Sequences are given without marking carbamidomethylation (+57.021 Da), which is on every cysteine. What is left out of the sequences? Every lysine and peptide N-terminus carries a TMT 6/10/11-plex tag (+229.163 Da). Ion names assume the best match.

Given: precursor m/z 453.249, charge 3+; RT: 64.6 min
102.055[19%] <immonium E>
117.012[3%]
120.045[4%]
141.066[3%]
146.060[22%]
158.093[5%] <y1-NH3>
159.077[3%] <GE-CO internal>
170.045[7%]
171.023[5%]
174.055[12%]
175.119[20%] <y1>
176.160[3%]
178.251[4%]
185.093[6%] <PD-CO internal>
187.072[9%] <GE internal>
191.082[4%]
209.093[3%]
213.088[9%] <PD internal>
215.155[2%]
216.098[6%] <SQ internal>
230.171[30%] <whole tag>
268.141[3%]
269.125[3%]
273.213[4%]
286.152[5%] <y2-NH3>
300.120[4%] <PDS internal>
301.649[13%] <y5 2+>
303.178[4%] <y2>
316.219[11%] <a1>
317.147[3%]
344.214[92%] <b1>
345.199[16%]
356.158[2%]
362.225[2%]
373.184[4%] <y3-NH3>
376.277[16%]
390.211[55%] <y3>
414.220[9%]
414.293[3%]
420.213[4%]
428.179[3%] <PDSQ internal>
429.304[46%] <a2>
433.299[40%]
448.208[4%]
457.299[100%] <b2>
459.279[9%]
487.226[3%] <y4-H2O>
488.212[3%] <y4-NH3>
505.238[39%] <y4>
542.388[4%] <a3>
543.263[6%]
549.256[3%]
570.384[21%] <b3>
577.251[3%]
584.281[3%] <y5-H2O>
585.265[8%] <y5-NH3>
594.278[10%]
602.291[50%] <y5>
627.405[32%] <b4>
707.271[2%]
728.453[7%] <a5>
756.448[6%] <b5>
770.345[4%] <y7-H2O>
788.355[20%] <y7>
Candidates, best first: {"NIIGEPDSQR": "99%"}
Modifications: only the fixed ones
Monoisotopic mass: 1356.7200 Da
Share of listed intensity explained: 75%
Backbone bonds with an ion: 9 of 9
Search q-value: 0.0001
Protein match: aspartate kinase (Dhaf_3243, B8G1K9)
Location: 21-30
Taxon: Desulfitobacterium hafniense
Residues whose order the peaks leave open: none

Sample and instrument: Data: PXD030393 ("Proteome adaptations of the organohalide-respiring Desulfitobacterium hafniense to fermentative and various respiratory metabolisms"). The sample was taken from Desulfitobacterium hafniense DCB-2. Sample details: strain: DCB-2; material: cells; extract: OFF-Gel peptide fraction; fraction: 01. Enzymatic digestion was performed using trypsin. Tandem mass spectra were obtained on Orbitrap Fusion Lumos by means of HCD fragmentation.